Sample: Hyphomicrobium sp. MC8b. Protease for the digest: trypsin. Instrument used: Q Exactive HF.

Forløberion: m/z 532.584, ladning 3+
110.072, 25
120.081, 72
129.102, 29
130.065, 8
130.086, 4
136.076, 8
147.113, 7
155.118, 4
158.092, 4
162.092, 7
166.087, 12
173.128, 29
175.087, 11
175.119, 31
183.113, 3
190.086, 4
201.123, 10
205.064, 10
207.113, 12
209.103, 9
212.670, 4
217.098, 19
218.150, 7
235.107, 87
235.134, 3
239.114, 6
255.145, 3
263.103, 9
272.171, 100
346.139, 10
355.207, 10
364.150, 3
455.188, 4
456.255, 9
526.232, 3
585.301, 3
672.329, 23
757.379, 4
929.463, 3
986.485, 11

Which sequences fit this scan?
{"DFTVM(+15.99)GGSLSETHAK": "99%"}

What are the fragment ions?
110.072 [H immonium]; 120.081 [F immonium]; 129.102 [y1-18]; 130.086 [y1-17]; 147.113 [y1]; 201.123 [y2-17]; 205.064 [M(+15.99)G internal]; 209.103 [HA internal]; 218.150 [y2]; 235.107 [a2]; 239.114 [TH internal]; 263.103 [b2]; 346.139 [b3-18]; 355.207 [y3]; 364.150 [b3]; 455.188 [SETH internal]; 456.255 [y4]; 585.301 [y5]; 672.329 [y6]; 929.463 [y9]; 986.485 [y10]

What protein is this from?
Propionyl-CoA carboxylase beta chain (SAMN04488557_1583, A0A1I7NCN1, Hyphomicrobium facile), residues 92 to 106; number of other genes with the same peptide: 1.

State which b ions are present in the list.
b2 and b3.